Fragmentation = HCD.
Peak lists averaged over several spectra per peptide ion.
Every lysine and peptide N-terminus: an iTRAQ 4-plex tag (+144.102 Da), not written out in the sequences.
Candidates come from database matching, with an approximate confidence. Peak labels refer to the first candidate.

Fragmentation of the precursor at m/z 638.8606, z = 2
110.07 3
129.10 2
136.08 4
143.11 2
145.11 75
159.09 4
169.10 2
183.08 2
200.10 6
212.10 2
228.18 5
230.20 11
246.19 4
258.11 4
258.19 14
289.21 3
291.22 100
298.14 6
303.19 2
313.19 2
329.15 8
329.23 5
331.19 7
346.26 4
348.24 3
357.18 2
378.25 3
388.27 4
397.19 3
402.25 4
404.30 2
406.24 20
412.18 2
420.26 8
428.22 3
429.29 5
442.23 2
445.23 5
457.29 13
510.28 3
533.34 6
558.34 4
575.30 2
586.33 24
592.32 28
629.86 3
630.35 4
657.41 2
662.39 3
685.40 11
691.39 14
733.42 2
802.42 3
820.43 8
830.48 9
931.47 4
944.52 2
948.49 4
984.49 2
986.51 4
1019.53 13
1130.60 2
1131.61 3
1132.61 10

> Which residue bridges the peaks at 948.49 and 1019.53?
Gap 71.04: alanine (A), residue mass 71.04.

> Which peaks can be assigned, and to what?
y1 = 291.22 | intact tag = 145.11 | y3 = 592.32 | b4 = 586.33 | y2 = 406.24 | y4 = 691.39 | b1 = 258.19 | b3 = 457.29 | y7 = 1019.53 | a1 = 230.20 | b5 = 685.40 | int(AQE) = 329.15 | y5 = 820.43 | int(AQ) = 200.10 | b2 = 329.23 | a3 = 429.29 | prec-NH3++ = 630.35 | W immonium = 159.09 | b7 = 986.51 | int(QE) = 258.11 | y6-NH3 = 931.47 | a4 = 558.34 | y6 = 948.49 | prec-H2O++ = 629.86 | int(AQEV) = 428.22 | y5-H2O = 802.42 | int(QEV) = 357.18 | y3-NH3 = 575.30 | a5 = 657.41

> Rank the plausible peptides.
IAQEVWDK (99%)